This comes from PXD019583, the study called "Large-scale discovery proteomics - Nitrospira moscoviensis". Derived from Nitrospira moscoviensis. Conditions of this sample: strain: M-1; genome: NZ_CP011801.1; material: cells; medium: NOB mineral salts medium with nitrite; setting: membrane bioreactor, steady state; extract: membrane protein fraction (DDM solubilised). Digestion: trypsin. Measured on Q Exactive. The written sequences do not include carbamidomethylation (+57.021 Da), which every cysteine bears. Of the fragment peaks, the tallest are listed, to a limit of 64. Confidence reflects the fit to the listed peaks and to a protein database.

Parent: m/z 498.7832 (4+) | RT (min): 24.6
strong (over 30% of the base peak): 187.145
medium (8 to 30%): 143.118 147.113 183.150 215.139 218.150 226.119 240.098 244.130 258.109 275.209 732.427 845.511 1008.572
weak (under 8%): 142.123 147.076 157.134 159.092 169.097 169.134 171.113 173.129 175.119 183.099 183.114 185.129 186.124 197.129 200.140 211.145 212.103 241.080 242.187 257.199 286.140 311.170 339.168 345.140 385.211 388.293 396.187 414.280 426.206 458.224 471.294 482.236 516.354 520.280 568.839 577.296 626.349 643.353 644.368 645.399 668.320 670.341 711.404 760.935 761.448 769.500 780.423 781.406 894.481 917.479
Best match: TIEQVGLDKYLSEQIKK (prob. 0.99)
Molecular formula: C89H150N22O29
Theoretical neutral mass: 1991.0939 Da
Bonds covered: 13 of 16
Measured neutral mass: 1991.104 Da
Stretches of unproven order: T1-I2, E3-Q4, G6-L7
Peaks accounted for:
internal-GL-CO 143.118
y_1 147.113
internal-GL 171.113
a_2 187.145
b_2-H2O 197.129
b_2 215.139
internal-EQ-H2O 240.098
internal-IK 242.187
internal-DK 244.130
y_2-H2O 257.199
internal-EQ 258.109
y_2 275.209
internal-GLD 286.140
internal-SEQ 345.140
internal-VGLD 385.211
y_3 388.293
internal-LSEQ 458.224
y_4 516.354
internal-LDKY 520.280
y_9^2 568.839
y_10^2 626.349
y_5 645.399
y_12^2 711.404
y_6 732.427
y_13^2 760.935
y_7 845.511
y_8 1008.572